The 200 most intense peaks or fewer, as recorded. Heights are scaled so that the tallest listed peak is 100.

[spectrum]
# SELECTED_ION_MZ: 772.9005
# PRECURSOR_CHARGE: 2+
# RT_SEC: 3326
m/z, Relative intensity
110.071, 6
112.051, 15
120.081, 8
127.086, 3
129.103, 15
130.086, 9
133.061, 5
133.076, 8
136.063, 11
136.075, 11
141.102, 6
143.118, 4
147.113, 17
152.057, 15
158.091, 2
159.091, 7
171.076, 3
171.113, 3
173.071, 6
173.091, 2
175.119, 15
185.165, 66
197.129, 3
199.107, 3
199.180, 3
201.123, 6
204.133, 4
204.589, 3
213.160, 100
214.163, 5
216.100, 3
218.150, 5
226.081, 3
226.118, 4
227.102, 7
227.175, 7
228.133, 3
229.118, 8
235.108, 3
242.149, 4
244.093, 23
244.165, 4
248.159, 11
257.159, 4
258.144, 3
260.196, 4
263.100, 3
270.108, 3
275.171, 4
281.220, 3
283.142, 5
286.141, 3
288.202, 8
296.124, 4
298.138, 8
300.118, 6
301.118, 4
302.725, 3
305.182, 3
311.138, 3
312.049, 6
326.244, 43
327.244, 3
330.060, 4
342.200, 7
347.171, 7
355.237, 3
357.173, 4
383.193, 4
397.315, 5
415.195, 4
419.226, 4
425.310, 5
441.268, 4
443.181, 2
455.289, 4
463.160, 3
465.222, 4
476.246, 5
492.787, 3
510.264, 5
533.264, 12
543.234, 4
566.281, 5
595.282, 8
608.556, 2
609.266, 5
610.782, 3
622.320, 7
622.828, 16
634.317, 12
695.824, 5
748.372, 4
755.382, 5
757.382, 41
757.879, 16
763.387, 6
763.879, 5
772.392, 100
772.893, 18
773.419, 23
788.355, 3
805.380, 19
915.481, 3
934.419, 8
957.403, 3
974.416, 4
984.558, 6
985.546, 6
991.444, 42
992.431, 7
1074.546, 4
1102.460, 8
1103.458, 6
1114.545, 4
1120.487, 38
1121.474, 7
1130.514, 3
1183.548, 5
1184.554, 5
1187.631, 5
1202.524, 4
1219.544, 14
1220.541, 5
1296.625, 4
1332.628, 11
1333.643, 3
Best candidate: VILVEGEGNTGGNSAK
Estimated probability: 99%
Close rivals: -
Elemental formula: C64H109N19O25; Theoretical neutral mass: 1543.7842 Da; Precursor mass error: +1.5 ppm; Share of listed intensity explained: 45%; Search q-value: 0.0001; Source protein: fumarate reductase (NADH) (CELE_F48E8.3, Q09567); Protein positions: 34-49; Measured neutral mass: 1543.786 Da
Assigned peaks:
- 129.103: y1-H2O
- 130.086: y1-NH3
- 147.113: y1
- 185.165: a2
- 199.180: int IL-CO
- 201.123: y2-NH3
- 213.160: b2
- 214.163: b2 isotope
- 216.100: int NT
- 218.150: y2
- 226.081: int GEG-H2O
- 227.175: int IL
- 229.118: int VE
- 244.093: int GEG
- 286.141: int VEG
- 305.182: y3
- 326.244: b3
- 327.244: b3 isotope
- 342.200: int LVE
- 397.315: a4
- 419.226: y4
- 425.310: b4
- 455.289: int ILVE
- 476.246: y5
- 533.264: y6
- 634.317: y7
- 788.355: y9-NH3
- 805.380: y9
- 934.419: y10
- 974.416: y11-NH3
- 991.444: y11
- 1120.487: y12
- 1202.524: y13-NH3
- 1219.544: y13
- 1220.541: y13 isotope
- 1332.628: y14
- 1333.643: y14 isotope

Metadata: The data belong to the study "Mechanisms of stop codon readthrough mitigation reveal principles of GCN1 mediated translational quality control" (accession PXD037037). Organisms in this study: Caenorhabditis elegans and Homo sapiens. The digest was prepared with trypsin. Data were collected with HCD fragmentation on Q Exactive HF.